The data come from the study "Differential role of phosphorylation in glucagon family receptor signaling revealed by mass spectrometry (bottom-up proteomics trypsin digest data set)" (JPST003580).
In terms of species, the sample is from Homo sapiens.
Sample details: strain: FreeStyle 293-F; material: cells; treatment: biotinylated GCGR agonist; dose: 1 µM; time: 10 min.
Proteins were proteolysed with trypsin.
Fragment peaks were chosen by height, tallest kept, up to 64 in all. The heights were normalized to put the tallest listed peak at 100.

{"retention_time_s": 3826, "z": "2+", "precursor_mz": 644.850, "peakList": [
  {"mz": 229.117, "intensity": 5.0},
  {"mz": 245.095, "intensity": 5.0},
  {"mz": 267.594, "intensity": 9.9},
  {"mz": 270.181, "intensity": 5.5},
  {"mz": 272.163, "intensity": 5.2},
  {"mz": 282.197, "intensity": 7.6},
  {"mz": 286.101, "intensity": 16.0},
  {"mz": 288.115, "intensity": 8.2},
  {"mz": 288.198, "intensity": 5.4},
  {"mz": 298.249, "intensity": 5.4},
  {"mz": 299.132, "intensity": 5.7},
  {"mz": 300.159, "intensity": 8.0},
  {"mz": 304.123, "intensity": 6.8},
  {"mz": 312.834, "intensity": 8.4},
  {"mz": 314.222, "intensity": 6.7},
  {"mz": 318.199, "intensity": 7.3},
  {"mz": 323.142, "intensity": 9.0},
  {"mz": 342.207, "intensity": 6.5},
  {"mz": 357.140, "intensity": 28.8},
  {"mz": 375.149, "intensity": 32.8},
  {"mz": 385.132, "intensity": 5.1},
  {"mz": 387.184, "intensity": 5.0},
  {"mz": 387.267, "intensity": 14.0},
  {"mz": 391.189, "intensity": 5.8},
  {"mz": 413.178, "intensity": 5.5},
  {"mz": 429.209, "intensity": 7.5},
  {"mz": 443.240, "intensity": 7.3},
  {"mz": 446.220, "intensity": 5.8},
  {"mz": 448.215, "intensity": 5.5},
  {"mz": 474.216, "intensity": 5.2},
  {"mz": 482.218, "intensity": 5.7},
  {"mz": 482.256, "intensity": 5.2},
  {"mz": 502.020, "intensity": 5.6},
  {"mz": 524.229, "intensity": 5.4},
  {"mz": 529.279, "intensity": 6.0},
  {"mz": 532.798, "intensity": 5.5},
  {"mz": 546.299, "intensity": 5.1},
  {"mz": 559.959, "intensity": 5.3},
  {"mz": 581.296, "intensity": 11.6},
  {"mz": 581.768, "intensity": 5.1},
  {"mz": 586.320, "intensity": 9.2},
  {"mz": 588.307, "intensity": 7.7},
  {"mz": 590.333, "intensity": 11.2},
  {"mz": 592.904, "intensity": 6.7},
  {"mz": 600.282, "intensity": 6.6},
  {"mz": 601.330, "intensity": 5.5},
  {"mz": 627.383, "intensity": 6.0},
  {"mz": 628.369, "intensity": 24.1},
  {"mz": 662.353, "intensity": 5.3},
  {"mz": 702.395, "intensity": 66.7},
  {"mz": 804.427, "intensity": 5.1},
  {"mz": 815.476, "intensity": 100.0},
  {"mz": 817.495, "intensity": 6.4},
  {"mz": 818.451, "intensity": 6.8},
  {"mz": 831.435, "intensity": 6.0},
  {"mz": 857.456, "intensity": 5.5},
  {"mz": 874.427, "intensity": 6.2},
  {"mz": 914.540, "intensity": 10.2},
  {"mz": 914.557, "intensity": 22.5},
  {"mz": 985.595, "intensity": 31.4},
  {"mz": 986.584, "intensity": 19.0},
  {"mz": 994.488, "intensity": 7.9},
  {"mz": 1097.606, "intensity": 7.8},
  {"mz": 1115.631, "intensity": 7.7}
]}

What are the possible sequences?
SSEAVIWEVLR
Probability: 99%

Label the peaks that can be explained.
288.20 y2 | 387.27 y3 | 702.40 y5 | 815.48 y6 | 914.54 y7 | 985.60 y8 | 601.33 y10 2+ | 375.15 b4 | 474.22 b5 | 1097.61 y9-NH3 | 286.10 b3-H2O | 357.14 b4-H2O | 446.22 a5 | 229.12 internal EV | 288.12 internal SEA | 387.18 internal SEAV | 429.21 internal IWE

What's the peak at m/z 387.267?
For m/z 387.267, the assignment is y3: the last 3 residues (VLR), charge 1+.